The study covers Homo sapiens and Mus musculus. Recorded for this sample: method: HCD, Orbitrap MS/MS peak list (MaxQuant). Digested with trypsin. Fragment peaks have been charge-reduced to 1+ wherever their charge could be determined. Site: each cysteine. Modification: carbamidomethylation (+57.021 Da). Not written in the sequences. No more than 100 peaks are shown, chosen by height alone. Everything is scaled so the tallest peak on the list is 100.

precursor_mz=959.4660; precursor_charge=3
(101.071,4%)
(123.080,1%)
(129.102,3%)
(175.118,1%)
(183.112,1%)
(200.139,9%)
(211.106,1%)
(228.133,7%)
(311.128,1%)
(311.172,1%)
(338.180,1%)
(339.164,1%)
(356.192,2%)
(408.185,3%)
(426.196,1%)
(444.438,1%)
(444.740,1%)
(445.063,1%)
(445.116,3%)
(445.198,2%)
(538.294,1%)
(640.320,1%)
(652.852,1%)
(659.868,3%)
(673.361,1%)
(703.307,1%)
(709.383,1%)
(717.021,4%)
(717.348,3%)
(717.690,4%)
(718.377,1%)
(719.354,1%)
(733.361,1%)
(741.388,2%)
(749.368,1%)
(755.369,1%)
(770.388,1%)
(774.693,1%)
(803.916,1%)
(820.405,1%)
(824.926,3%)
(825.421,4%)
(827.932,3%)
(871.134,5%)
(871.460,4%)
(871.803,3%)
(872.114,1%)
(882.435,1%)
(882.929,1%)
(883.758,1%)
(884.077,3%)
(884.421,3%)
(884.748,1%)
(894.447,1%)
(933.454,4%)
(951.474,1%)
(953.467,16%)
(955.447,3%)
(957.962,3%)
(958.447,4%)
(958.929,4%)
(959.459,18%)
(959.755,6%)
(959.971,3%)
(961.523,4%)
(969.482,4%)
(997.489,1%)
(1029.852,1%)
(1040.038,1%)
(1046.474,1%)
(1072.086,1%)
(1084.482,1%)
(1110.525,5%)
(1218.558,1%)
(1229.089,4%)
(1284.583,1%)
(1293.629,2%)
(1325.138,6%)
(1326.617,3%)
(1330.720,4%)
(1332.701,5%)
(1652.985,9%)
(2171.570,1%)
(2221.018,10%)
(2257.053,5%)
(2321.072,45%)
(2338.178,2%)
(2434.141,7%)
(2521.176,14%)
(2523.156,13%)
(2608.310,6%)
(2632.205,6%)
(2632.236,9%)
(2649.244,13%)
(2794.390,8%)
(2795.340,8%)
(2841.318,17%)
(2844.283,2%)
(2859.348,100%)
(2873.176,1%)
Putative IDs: unknown
Observed mass: 2875.376 Da